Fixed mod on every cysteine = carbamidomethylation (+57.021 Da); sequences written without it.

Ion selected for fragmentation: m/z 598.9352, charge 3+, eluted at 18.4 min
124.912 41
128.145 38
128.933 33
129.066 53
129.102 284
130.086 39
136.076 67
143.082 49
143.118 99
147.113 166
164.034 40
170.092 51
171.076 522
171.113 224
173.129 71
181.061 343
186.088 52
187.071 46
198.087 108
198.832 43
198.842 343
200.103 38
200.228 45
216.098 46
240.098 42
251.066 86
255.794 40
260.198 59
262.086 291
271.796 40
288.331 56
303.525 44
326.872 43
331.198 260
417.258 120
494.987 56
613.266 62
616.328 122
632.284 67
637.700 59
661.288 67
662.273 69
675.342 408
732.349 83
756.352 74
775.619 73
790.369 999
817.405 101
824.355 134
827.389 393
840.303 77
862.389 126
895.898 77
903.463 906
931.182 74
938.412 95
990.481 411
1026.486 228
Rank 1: NM[Oxidation]EATGGQSIDEENRK (highly likely)
Molecular formula: C69H115N23O31S | Precursor mass error: -0.7 ppm | Explained intensity: 33% | Bonds covered: 6 of 15 | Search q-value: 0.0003 | Protein: LIM zinc-binding domain-containing protein (A0A3Q0KKZ5) | Protein positions: 175-190 | Taxon: Schistosoma mansoni | Precursor neutral mass: 1793.784 Da
Fragment assignments:
129.102 → y1-H2O
130.086 → y1-NH3
147.113 → y1
198.087 → b2-CH4SO
216.098 → int(TGG)
262.086 → b2
417.258 → y3
675.342 → y5
790.369 → y6
990.481 → y8

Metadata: The sample is from Schistosoma mansoni. Sample details: material: esophageal fragment; time: adult, 45 days after mouse infection. Digest: trypsin.